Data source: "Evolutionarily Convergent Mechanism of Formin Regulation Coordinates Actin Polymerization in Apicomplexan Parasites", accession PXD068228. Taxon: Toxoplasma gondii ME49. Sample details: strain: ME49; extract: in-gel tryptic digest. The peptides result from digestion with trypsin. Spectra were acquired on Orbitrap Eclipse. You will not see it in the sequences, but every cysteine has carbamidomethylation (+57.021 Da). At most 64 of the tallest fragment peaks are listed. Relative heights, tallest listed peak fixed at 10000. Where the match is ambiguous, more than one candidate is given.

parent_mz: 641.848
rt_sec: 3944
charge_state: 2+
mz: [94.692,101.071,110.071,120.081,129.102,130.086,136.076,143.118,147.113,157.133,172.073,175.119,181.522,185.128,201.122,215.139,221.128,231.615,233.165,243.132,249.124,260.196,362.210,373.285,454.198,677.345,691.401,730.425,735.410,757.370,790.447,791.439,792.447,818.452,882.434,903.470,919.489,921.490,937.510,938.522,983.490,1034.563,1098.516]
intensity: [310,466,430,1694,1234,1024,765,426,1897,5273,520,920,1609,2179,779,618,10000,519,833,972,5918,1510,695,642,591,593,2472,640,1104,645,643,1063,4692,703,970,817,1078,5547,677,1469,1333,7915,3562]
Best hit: TFLETGSSSLIK [confident]
Molecular formula: C57H95N13O20
Explained intensity: 62%
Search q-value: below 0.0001
Protein match: Uncharacterized protein (TGME49_235160, S8G550)
Residues: 1502-1513
Neutral mass: 1281.681 Da
Residues the ladder does not order: T1-F2, G6-S9
Fragment ions:
120.081 → imm F
129.102 → y1-H2O
130.086 → y1-NH3
147.113 → y1
201.122 → internal SL
215.139 → internal LE-CO
221.128 → a2
243.132 → internal LE
249.124 → b2
260.196 → y2
362.210 → b3
373.285 → y3
691.401 → y7
792.447 → y8
903.470 → y9-H2O
921.490 → y9
1034.563 → y10